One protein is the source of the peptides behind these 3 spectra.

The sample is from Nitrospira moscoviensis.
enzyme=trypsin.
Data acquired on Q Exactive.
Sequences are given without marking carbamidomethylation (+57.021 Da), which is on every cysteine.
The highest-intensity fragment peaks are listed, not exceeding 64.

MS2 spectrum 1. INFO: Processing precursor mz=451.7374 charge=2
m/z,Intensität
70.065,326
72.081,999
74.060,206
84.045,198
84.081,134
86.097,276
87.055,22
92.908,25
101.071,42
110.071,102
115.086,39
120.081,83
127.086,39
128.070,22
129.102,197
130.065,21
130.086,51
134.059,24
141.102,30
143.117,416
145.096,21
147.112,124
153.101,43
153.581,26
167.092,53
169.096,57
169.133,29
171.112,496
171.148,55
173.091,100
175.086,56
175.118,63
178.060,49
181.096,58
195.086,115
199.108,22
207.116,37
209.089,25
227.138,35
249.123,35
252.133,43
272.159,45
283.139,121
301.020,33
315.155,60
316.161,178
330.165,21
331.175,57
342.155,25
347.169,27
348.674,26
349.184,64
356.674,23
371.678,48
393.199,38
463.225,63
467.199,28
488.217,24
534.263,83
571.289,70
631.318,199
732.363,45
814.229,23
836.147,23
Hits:
* VATPANW(ox)K (90%)
Fragment ions: y1 = 147.11 | y2 = 349.18 | y3 = 463.23 | y4 = 534.26 | y5 = 631.32 | y5++ = 316.16 | y6 = 732.36 | b2 = 171.11 | b3 = 272.16 | y1-H2O = 129.10 | y1-NH3 = 130.09 | y2-H2O = 331.18 | y7-H2O++ = 393.20 | b2-H2O = 153.10 | a2 = 143.12 | int(PA-CO) = 141.10 | int(AT-CO) = 145.10 | int(PA) = 169.10 | int(AT) = 173.09 | int(TP-H2O) = 181.10 | int(TP) = 199.11 | int(PAN) = 283.14 | imm(P) = 70.07 | imm(V) = 72.08 | imm(T) = 74.06 | imm(K-NH3) = 84.08 | imm(N) = 87.06

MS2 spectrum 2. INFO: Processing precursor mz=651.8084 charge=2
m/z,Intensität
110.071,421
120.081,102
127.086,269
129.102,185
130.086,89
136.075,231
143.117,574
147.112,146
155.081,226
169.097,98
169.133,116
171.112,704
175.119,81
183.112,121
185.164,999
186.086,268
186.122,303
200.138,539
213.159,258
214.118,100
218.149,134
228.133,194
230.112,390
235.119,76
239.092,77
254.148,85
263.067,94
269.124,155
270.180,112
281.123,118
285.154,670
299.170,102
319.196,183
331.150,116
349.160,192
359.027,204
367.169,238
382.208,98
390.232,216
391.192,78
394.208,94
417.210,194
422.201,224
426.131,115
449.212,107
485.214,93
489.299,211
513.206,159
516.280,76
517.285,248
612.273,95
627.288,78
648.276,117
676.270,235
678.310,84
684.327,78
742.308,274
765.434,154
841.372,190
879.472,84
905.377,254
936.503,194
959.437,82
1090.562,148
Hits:
* VANLYDM(ox)IHPN (99%)
Fragment ions: y2 = 230.11 | y3 = 367.17 | y5 = 627.29 | y6 = 742.31 | y7 = 905.38 | b2 = 171.11 | b3 = 285.15 | y3-H2O = 349.16 | y7-CH4SO = 841.37 | a2 = 143.12 | int(ANL) = 299.17 | int(NLY) = 391.19 | int(YDM(ox)) = 426.13 | int(DM(ox)IH) = 513.21 | imm(H) = 110.07 | imm(Y) = 136.08

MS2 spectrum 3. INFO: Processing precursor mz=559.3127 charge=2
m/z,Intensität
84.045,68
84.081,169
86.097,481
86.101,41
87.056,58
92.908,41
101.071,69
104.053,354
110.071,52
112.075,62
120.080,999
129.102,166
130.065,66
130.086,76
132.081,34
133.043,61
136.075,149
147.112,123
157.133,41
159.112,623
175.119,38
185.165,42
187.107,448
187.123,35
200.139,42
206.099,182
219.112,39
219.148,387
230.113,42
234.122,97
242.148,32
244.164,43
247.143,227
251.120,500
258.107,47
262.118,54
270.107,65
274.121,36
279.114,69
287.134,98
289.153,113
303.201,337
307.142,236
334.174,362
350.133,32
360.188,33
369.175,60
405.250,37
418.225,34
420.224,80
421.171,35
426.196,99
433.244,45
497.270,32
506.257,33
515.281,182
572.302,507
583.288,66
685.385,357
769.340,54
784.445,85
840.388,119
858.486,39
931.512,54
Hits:
* SVFVIGPDK(fo)K (90%)
Fragment ions: y1 = 147.11 | y2 = 303.20 | y3 = 418.23 | y4 = 515.28 | y5 = 572.30 | y6 = 685.39 | y7 = 784.45 | y8 = 931.51 | b2 = 187.11 | b3 = 334.17 | b4 = 433.24 | y1-H2O = 129.10 | y1-NH3 = 130.09 | y4-H2O = 497.27 | a2 = 159.11 | a4 = 405.25 | int(VF-CO) = 219.15 | int(VF) = 247.14 | int(GPD) = 270.11 | int(PDK(fo)) = 369.18 | int(GPDK(fo)) = 426.20 | imm(K-NH3) = 84.08 | imm(L/I) = 86.10 | imm(F) = 120.08

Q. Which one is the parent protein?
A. Peroxiredoxin (bcp3, A0A0K2GCR5).

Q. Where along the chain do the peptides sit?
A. VANLYDMIHPN (104-114), SVFVIGPDKK (123-132), VATPANWK (165-172).

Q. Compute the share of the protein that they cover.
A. 14% coverage, from 29 of 211 residues.